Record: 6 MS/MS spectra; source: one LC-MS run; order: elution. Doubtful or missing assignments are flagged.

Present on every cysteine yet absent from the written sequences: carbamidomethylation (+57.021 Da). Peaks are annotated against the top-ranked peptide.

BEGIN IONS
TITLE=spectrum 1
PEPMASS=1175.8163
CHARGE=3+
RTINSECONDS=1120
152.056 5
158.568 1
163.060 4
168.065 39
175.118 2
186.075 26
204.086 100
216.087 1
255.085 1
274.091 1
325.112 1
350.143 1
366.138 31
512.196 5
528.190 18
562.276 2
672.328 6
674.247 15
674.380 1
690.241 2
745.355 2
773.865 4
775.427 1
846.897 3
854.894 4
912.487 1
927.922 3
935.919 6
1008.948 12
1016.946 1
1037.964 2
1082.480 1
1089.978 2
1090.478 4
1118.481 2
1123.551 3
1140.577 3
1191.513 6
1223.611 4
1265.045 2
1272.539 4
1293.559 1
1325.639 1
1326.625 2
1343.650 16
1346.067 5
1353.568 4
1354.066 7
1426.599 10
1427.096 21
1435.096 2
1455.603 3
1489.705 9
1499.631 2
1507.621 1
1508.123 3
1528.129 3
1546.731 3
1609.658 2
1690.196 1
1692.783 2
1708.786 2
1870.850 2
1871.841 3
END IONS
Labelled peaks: 175.118 y1+, 674.380 y6+, 775.427 y7+, 912.487 y8+, 168.065 HexNAc-2H2O, 186.075 HexNAc-H2O, 204.086 HexNAc, 366.138 HexHexNAc, 512.196 HexHexNAcFuc, 528.190 Hex2HexNAc, 672.328 Y1++, 745.355 Y1+Fuc++, 773.865 Y2++, 846.897 Y2+Fuc++, 854.894 Y3++, 935.919 Y4++, 1016.946 Y5++, 1140.577 Y0+, 1343.650 Y1+, 1489.705 Y1+Fuc+, 1546.731 Y2+, 1692.783 Y2+Fuc+, 1708.786 Y3+, 1870.850 Y4+, 1871.841 Y4+ iso1
Sequence: NNHTASILDR plus an N-glycan near 2385 Da; its composition is open [fairly confident]

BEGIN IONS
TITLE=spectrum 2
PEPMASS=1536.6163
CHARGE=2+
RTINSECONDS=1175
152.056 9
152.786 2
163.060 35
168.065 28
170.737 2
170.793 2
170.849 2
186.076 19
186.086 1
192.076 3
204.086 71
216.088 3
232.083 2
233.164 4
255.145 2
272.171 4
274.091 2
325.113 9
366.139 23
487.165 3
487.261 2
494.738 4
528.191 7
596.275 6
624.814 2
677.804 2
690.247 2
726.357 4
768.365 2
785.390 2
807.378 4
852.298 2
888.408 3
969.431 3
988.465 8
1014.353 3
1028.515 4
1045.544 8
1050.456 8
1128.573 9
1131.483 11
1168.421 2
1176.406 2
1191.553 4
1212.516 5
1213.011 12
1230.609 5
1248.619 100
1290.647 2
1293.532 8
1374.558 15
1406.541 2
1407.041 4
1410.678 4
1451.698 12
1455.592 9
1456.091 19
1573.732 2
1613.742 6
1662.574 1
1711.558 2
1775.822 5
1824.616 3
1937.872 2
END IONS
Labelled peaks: 272.171 y2+, 487.261 y5+, 785.390 y8+, 255.145 y2-NH3+, 768.365 y8-NH3+, 233.164 a2+, 168.065 HexNAc-2H2O, 186.076 HexNAc-H2O, 204.086 HexNAc, 366.139 HexHexNAc, 528.191 Hex2HexNAc, 624.814 Y1++, 726.357 Y2++, 807.378 Y3++, 888.408 Y4++, 969.431 Y5++, 1045.544 Y0+, 1248.619 Y1+, 1451.698 Y2+, 1613.742 Y3+, 1775.822 Y4+, 1937.872 Y5+
Sequence: FLPSNGSAPR plus an N-glycan near 2027 Da; its composition is open [fairly confident]

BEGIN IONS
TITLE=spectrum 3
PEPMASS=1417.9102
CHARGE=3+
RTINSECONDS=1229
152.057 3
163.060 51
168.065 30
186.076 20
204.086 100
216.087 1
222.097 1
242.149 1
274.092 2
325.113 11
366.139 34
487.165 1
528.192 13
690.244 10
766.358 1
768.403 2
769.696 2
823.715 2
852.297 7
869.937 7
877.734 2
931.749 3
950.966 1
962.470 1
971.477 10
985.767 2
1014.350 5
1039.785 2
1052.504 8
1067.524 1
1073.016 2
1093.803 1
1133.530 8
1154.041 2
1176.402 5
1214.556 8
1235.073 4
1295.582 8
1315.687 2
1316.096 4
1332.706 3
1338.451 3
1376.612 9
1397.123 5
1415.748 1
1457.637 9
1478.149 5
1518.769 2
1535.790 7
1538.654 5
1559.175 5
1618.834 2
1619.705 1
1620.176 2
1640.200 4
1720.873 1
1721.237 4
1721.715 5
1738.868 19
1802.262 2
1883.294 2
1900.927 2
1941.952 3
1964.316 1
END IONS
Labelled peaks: no assignments
Sequence: no peptide assigned

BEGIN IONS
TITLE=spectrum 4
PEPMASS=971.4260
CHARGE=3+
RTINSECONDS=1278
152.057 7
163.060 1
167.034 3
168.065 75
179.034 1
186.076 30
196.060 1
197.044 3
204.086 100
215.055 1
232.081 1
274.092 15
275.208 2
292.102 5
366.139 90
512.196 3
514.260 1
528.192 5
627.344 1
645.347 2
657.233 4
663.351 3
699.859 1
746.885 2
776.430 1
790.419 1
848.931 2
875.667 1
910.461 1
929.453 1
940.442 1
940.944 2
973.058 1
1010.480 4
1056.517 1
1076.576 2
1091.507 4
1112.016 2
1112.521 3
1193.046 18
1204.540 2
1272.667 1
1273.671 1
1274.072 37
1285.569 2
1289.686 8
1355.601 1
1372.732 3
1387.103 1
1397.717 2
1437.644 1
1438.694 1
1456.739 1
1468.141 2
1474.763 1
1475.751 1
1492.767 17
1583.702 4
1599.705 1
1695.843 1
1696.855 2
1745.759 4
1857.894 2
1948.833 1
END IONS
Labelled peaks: 275.208 y2+, 663.351 y5+, 776.430 y6+, 1076.576 y9+, 514.260 b5+, 627.344 b6+, 168.065 HexNAc-2H2O, 186.076 HexNAc-H2O, 204.086 HexNAc, 366.139 HexHexNAc, 528.192 Hex2HexNAc, 746.885 Y1++, 929.453 Y3++, 1010.480 Y4++, 1091.507 Y5++, 1289.686 Y0+, 1492.767 Y1+, 1695.843 Y2+, 1857.894 Y3+, 1696.855 Y2+ iso1
Sequence: NVTAQICIDKK, glycosylated (about 1623 Da of glycan, composition uncertain) [fairly confident]

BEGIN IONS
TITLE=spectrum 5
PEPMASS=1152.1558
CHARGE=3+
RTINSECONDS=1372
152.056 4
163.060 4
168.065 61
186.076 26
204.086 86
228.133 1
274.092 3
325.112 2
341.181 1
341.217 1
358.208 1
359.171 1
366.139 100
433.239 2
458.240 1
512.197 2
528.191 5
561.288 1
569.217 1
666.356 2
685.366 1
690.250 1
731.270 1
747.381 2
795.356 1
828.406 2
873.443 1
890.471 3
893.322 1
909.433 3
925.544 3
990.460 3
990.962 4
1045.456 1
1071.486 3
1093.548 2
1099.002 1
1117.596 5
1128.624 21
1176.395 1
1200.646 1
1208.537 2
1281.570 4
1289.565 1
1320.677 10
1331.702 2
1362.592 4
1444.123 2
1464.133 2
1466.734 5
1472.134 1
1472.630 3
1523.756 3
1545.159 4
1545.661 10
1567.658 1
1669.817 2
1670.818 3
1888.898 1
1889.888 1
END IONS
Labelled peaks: 433.239 y4+, 890.471 y8+, 228.133 b2+, 685.366 b6+, 873.443 y8-NH3+, 168.065 HexNAc-2H2O, 186.076 HexNAc-H2O, 204.086 HexNAc, 366.139 HexHexNAc, 512.197 HexHexNAcFuc, 528.191 Hex2HexNAc, 1117.596 Y0+, 1320.677 Y1+, 1466.734 Y1+Fuc+, 1523.756 Y2+, 1669.817 Y2+Fuc+, 359.171 int(PFN), 458.240 int(PFNV), 1670.818 Y2+Fuc+ iso1
Sequence: VQPFN(+2336.85)VTQGK [fairly confident]
Monoisotopic mass: 3453.4438 Da | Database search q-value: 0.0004

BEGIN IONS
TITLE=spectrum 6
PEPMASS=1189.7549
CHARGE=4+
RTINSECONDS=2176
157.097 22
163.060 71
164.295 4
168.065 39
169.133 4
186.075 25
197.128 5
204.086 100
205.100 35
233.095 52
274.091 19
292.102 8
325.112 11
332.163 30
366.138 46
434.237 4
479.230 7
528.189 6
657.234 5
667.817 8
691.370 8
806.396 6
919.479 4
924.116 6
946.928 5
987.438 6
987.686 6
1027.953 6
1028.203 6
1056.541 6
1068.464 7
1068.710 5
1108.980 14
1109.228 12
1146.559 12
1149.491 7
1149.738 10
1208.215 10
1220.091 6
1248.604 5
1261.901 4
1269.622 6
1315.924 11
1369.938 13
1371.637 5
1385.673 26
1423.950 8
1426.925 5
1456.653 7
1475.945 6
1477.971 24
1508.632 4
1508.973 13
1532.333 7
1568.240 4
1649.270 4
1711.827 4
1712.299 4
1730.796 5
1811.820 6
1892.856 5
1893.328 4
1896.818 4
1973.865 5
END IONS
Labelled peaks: 434.237 y4+, 691.370 y6+, 919.479 y8+, 1056.541 y9+, 233.095 b2+, 332.163 b3+, 479.230 b4+, 806.396 b7+, 205.100 a2+, 168.065 HexNAc-2H2O, 186.075 HexNAc-H2O, 204.086 HexNAc, 366.138 HexHexNAc, 528.189 Hex2HexNAc, 924.116 Y1+++, 1385.673 Y1++, 1568.240 Y3++, 1649.270 Y4++, 169.133 int(PV-CO), 197.128 int(PV)
Sequence: TMVFPVMYLNESVHIDKETASR carrying about 2189 Da of N-glycan of unsettled composition [fairly confident]

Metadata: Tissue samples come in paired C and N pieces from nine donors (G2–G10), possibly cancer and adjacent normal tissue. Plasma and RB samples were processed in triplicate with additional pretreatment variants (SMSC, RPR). The digest was prepared with trypsin. The peptide ions were fragmented by HCD.